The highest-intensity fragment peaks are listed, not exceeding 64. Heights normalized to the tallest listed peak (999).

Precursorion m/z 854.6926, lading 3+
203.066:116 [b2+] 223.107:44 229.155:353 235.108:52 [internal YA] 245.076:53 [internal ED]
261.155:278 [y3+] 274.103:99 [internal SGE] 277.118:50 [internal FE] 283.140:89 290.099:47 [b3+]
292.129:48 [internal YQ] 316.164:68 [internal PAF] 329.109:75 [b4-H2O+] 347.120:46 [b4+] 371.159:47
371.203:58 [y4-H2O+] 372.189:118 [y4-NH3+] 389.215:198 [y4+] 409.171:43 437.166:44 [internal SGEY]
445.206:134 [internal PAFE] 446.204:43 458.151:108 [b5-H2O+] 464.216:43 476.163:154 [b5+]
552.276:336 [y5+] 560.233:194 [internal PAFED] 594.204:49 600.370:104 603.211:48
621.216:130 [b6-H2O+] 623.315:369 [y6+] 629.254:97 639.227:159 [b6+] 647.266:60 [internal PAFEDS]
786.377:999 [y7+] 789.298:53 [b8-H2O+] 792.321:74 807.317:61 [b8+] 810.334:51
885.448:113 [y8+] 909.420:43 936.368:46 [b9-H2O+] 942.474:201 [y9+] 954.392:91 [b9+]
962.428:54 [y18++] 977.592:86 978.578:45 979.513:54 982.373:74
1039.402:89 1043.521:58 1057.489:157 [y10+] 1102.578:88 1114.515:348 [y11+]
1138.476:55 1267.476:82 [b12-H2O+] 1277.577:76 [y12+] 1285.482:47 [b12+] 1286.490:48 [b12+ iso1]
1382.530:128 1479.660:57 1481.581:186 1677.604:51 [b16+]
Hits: {"SDSGEYPAFEDSYGDGVYAYQGGK": "99%"}
Calculated mass: 2561.0507 Da | Precursor mass error: +2.1 ppm | Explained intensity: 73% | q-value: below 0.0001 | Precursor neutral mass: 2561.056 Da

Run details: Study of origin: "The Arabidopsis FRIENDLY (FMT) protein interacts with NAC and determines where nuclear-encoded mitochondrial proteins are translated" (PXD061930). The sample was taken from Arabidopsis thaliana. The study asks which proteins are near the Arabidopsis FRIENDLY (FMT) protein during translation, using TurboID proximity labelling. Seedlings expressing Turbo-FMT or the Turbo-YFP control were labelled with biotin, with or without prior cycloheximide to block translation. Biotinylated proteins were purified and identified by LC-MS/MS. Protease: trypsin. Instrument | Q Exactive Plus.